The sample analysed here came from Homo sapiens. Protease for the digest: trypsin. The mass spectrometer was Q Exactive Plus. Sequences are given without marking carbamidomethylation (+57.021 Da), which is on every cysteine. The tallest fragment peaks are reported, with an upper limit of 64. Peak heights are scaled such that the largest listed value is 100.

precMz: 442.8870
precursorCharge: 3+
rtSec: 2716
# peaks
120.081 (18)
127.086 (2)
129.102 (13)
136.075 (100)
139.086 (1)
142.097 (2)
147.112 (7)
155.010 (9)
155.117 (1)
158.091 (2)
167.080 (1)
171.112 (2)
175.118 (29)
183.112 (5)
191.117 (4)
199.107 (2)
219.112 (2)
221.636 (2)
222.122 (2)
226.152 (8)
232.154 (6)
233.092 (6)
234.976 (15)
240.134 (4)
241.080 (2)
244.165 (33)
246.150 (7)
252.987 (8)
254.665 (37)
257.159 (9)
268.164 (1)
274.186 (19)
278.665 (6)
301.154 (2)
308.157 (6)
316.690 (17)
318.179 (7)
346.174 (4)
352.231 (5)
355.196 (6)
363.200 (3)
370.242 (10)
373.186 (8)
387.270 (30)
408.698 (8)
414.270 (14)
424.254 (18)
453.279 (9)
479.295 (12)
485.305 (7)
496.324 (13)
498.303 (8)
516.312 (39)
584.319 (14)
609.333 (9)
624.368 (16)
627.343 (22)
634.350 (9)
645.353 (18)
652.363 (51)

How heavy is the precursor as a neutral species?
Neutral mass = 3 × (m/z − 1.00728) = 1325.639 Da.

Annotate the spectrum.
120.081 is b2-H2O++, 158.091 is y1-NH3, 175.118 is y1, 240.134 is b2-NH3, 257.159 is b2, 274.186 is y2, 352.231 is b3-H2O, 370.242 is b3, 387.270 is y3, 453.279 is b4-H3PO4, 498.303 is y4-H2O, 516.312 is y4, 584.319 is b5-H3PO4, 627.343 is y5-H2O, 645.353 is y5

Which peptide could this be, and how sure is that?
KQIT(ph)MEELVR, probability 99%

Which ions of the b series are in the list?
b2 and b3.

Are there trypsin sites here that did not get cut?
Yes, 1: after K1.